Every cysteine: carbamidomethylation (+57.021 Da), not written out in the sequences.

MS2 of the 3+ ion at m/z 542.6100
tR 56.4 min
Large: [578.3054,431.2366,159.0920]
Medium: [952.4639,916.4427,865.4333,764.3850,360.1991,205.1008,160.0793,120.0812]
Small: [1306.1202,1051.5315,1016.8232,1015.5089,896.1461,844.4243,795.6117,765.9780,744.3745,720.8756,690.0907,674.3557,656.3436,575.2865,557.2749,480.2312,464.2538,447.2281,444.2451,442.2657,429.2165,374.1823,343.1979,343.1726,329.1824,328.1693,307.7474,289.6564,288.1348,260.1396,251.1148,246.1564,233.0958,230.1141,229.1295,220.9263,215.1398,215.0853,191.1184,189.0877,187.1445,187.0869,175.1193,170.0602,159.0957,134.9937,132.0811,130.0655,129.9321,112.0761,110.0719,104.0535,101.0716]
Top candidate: MTLTQVSTWFANAR
How sure: 99%
Formula: C72H112N20O21S
Mass error: +3.1 ppm
Matched intensity: 79%
Stretches of unproven order: M1-T2, L3-T4
Explained peaks: 101.0716 = immonium Q; 104.0535 = immonium M; 120.0812 = immonium F; 159.0920 = immonium W; 175.1193 = y1; 187.1445 = int. TL-28; 189.0877 = int. ST; 205.1008 = a2; 215.0853 = b2-18; 215.1398 = int. TL; 229.1295 = y2-17; 230.1141 = int. TQ; 233.0958 = b2; 246.1564 = y2; 260.1396 = int. TW-28; 288.1348 = int. TW; 289.6564 = y5^2; 328.1693 = b3-18; 329.1824 = int. TQV; 343.1726 = y3-17; 343.1979 = int. LTQ; 360.1991 = y3; 374.1823 = y6-17^2; 429.2165 = b4-18; 431.2366 = y4; 442.2657 = int. LTQV; 444.2451 = int. TLTQ; 447.2281 = b4; 557.2749 = b5-18; 575.2865 = b5; 578.3054 = y5; 656.3436 = b6-18; 674.3557 = b6; 764.3850 = y6; 844.4243 = b8-18; 865.4333 = y7; 952.4639 = y8; 1051.5315 = y9

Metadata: Sample: Homo sapiens. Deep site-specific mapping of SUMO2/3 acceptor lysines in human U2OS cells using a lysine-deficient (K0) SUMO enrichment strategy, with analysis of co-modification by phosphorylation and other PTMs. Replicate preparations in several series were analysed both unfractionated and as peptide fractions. Recorded for this sample: strain: U2OS; material: cells; method: Q Exactive HF; fraction: F6. Digestion: trypsin. Tandem mass spectra were obtained by HCD.